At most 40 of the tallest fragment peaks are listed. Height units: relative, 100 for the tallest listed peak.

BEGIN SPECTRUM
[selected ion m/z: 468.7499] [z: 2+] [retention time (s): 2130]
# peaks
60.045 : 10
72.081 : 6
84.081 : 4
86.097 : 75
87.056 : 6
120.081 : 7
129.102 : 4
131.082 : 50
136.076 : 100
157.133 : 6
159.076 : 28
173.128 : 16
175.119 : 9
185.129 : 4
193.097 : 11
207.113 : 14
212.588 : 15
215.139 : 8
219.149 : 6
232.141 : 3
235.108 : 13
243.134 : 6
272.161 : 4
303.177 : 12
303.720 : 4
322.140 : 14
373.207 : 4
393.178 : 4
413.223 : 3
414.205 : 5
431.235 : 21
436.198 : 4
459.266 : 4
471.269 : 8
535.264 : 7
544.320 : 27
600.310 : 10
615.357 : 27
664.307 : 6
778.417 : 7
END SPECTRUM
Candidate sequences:
  SAYAIQAGR | 0.99
Calculated monoisotopic mass: 935.4825 Da
Bonds covered: 7 of 8
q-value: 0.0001
Protein match: Ribonuclease Y (rny, A0A3F3HFS2)
Protein positions: 458-466
Species: Fructobacillus tropaeoli
Peak identities: a_1 (60.045), L/I immonium (86.097), a_2 (131.082), Y immonium (136.076), internal-AI-CO (157.133), b_2 (159.076), y_1 (175.119), internal-AI (185.129), internal-AY-CO (207.113), y_2 (232.141), internal-AY (235.108), y_3 (303.177), b_3 (322.140), b_4 (393.178), y_4-H2O (413.223), y_4-NH3 (414.205), y_4 (431.235), y_5 (544.320), y_6 (615.357), y_7 (778.417)
Further peaks fit a co-eluting peptide: SALEVNM(ox)R, charge 2, m/z 468.23; its peaks: b_3 (272.161), y_3 (436.198), y_4 (535.264), y_5 (664.307)

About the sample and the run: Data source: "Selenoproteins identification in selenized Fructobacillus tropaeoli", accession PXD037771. Source organism: Fructobacillus tropaeoli. Sample details: strain: CRL 2034; material: cell-free extract; medium: MRSf; time: 24 h growth; extract: size-exclusion chromatography selenium peak fraction, trypsin digest. Enzymatic digestion was performed using trypsin. The mass spectrometer used was Q Exactive HF, with HCD as the fragmentation method.